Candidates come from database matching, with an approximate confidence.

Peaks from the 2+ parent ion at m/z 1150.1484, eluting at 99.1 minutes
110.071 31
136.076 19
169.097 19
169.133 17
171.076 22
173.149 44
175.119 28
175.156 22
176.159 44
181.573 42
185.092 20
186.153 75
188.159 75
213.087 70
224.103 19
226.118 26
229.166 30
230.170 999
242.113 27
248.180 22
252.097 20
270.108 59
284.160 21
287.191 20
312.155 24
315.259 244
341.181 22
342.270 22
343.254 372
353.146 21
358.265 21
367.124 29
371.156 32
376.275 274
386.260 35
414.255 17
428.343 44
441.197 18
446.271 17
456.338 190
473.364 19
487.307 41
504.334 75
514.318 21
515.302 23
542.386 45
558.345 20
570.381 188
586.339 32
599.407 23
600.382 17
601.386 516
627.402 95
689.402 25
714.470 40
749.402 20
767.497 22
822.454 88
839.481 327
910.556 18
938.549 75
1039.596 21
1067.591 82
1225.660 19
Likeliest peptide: [+229.1629]-LLNGPDVETGTSTAIPQK[+229.1629], 99%
Modifications: a TMT 6/10/11-plex tag on the N-terminus and a TMT 6/10/11-plex tag on K18; Calculated monoisotopic mass: 2298.2837 Da; Precursor mass error: -0.6 ppm; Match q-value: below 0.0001; Protein: Putative divalent cation/proton antiporter TMEM165 (Tmem165, P52875); Taxon: Mus musculus; Order not fixed by the main ion series: P5-D6, T9-G10, T11-A14
Peak assignments:
- 376.275: y(1)
- 504.334: y(2)
- 601.386: y(3)
- 714.470: y(4)
- 343.254: b(1)
- 456.338: b(2)
- 570.381: b(3)
- 627.402: b(4)
- 839.481: b(6)
- 938.549: b(7)
- 1067.591: b(8)
- 1225.660: b(10)
- 358.265: y(1)-18
- 487.307: y(2)-17
- 822.454: b(6)-17
- 315.259: a(1)
- 428.343: a(2)
- 542.386: a(3)
- 599.407: a(4)
- 910.556: a(7)
- 1039.596: a(8)
- 185.092: PD-28 internal
- 213.087: PD internal
- 226.118: PQ internal
- 270.108: GPD internal
- 312.155: PDV internal
- 441.197: PDVE internal
- 230.170: whole tag

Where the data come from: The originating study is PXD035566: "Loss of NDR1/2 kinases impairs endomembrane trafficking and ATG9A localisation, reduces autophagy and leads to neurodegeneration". The sample is from Mus musculus. Proteolytic enzyme: trypsin. MS instrument: Orbitrap Eclipse | fragmentation: HCD.